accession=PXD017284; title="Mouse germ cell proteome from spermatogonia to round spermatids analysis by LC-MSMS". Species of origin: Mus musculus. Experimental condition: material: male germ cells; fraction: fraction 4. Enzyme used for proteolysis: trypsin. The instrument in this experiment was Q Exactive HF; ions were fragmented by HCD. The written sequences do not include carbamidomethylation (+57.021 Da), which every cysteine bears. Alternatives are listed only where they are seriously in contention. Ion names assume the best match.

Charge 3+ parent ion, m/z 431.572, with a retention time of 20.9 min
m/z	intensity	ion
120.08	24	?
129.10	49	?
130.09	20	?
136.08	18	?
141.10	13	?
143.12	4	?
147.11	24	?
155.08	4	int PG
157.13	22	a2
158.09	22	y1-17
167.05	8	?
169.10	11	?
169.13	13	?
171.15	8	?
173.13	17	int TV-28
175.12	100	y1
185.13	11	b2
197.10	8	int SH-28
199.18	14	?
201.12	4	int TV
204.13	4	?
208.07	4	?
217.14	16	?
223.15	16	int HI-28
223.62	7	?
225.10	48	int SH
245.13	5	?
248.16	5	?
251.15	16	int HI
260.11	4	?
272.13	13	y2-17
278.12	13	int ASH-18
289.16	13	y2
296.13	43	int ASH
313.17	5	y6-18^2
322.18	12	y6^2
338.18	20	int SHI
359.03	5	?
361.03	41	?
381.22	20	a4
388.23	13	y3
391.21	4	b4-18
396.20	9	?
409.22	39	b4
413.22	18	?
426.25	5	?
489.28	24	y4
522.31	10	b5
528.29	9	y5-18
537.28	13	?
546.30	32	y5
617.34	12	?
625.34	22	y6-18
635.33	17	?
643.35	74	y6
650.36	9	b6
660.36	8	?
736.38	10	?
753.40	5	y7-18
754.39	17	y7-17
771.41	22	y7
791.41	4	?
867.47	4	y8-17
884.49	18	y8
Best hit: LASHIQPGTVNR (confident, 99%)
Elemental formula: C55H93N19O17
Monoisotopic mass: 1291.6997 Da
Matched intensity: 64%
Bonds covered: 9 of 11
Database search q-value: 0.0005
Source protein: Transcriptional repressor p66-beta (Gatad2b, Q8VHR5)